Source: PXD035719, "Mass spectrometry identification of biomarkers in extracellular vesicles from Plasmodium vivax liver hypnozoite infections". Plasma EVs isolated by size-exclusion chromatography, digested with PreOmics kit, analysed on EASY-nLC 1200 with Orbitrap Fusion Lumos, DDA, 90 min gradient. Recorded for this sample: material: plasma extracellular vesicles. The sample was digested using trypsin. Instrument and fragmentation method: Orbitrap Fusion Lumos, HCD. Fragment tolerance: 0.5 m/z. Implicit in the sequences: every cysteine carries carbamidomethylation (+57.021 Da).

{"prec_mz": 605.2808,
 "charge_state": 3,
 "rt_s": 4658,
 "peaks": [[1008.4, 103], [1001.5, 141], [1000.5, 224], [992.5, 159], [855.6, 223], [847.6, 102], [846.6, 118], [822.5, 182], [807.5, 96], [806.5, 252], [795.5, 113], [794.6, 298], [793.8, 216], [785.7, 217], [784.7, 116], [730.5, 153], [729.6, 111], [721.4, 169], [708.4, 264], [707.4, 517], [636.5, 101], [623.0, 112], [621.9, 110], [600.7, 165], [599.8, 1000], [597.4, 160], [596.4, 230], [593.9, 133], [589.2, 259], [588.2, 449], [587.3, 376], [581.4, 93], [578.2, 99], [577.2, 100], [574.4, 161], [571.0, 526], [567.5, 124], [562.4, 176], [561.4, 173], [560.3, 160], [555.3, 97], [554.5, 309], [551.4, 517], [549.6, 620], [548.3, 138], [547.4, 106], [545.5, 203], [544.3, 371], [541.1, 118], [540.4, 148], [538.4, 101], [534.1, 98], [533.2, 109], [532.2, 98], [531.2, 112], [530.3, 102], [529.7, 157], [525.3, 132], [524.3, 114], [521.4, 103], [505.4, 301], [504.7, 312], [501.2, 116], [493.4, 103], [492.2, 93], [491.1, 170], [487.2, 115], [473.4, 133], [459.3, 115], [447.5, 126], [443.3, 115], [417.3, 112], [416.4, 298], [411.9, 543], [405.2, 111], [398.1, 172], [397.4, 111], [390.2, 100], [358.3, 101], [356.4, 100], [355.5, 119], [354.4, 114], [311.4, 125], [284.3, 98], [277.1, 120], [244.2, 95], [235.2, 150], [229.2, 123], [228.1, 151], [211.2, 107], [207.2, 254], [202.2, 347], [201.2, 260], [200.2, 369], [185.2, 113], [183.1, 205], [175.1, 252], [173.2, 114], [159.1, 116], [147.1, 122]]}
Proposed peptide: no confident match
Observed mass: 1812.821 Da